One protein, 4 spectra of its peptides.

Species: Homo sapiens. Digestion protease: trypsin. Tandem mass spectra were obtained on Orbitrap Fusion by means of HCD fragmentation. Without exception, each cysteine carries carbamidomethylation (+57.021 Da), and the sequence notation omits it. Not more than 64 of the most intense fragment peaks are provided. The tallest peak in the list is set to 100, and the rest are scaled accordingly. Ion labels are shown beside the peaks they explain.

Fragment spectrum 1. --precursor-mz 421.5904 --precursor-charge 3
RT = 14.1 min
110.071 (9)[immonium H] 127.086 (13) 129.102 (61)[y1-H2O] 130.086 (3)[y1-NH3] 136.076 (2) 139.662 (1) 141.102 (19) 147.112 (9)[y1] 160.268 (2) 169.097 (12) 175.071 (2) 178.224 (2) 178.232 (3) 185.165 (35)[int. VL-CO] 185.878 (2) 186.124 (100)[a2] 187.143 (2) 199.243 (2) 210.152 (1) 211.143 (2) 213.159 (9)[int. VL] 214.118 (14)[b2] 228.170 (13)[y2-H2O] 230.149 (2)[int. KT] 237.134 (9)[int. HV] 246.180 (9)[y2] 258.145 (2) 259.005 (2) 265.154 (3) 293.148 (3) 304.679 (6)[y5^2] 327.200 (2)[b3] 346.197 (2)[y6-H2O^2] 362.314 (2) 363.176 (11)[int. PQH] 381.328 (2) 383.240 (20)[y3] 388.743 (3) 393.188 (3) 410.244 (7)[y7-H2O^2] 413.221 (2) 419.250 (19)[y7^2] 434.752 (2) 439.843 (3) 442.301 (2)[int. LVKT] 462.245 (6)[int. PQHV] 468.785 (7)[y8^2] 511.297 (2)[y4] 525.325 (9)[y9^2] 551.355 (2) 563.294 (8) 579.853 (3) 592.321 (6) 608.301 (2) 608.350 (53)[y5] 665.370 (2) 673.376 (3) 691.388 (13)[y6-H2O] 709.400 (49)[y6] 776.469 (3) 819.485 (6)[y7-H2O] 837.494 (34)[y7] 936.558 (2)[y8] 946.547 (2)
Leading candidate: NVLVKTPQHVK [0.99]

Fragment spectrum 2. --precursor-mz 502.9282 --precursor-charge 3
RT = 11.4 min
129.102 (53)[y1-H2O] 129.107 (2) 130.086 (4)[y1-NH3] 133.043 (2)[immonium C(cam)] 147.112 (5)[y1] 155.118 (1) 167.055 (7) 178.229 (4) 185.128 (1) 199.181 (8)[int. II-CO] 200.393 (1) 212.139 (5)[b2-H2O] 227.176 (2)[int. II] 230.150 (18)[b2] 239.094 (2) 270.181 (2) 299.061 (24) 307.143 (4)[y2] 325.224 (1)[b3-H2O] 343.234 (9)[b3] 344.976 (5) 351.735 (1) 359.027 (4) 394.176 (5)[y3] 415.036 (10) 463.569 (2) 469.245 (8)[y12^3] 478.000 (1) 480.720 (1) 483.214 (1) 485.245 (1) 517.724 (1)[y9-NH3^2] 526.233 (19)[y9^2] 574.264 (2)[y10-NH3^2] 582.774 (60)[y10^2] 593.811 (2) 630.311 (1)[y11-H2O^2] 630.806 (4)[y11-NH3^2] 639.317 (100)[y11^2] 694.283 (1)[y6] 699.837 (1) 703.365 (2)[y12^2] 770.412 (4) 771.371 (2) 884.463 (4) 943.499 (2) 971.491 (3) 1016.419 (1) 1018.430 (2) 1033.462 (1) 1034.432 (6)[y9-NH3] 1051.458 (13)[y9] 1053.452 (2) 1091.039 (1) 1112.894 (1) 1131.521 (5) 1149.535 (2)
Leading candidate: TKIISNRGENSCK [0.99]

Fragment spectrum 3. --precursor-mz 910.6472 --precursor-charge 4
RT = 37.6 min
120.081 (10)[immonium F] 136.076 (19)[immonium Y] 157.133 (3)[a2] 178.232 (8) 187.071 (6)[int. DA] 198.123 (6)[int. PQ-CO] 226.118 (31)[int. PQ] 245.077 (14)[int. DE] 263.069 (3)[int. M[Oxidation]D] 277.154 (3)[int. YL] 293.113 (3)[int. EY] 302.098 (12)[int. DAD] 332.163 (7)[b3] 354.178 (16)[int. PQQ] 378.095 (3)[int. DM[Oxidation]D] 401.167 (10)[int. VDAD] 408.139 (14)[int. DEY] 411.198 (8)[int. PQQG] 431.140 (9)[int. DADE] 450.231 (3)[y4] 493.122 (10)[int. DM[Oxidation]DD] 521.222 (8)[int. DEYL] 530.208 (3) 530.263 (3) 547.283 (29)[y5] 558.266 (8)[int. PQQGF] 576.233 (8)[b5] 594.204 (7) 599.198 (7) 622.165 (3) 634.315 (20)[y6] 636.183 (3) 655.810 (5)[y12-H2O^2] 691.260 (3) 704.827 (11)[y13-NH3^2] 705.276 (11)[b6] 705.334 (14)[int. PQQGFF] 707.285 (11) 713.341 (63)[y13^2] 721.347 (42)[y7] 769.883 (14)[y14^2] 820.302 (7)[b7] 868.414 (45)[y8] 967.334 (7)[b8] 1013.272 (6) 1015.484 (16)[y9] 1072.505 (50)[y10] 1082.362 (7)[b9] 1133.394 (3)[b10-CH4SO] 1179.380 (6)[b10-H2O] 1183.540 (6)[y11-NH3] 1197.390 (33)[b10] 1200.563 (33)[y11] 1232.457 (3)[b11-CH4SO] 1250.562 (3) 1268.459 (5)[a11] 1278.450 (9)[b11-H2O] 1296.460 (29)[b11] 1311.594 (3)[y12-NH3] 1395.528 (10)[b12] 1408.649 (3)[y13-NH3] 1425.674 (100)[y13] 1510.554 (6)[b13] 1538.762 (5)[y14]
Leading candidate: ALM[Oxidation]DEEDM[Oxidation]DDVVDADEYLIPQQGFFSSPSTSR [0.99]

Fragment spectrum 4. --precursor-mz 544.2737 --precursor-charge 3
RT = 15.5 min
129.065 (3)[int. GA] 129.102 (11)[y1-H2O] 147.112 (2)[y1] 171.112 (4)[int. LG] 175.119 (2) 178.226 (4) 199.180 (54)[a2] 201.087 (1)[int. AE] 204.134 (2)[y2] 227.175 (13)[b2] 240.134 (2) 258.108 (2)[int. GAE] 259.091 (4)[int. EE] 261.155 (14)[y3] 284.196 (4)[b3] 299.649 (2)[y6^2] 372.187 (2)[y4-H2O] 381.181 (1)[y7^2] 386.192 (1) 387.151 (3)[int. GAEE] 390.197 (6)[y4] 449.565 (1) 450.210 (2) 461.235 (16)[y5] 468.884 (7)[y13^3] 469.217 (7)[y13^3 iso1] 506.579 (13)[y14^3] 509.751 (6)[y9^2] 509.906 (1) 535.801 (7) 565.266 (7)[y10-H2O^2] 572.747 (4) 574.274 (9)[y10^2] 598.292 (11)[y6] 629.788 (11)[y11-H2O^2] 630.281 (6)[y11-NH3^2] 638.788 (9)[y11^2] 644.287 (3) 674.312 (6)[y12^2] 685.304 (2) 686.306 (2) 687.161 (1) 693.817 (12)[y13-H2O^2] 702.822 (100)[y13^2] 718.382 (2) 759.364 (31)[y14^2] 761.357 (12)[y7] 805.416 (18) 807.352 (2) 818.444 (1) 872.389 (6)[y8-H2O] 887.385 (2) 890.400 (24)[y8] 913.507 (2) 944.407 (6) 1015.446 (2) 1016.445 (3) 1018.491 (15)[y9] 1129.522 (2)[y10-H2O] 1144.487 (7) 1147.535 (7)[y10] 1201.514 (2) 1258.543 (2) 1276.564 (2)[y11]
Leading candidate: LLGAEEKEYHAEGGK [0.99]

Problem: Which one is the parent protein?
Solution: Epidermal growth factor receptor (EGFR, P00533).

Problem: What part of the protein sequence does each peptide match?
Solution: TKIISNRGENSCK (488-500), NVLVKTPQHVK (842-852), LLGAEEKEYHAEGGK (861-875), ALMDEEDMDDVVDADEYLIPQQGFFSSPSTSR (1000-1031).

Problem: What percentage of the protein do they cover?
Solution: Coverage = 71/1210 residues = 6%.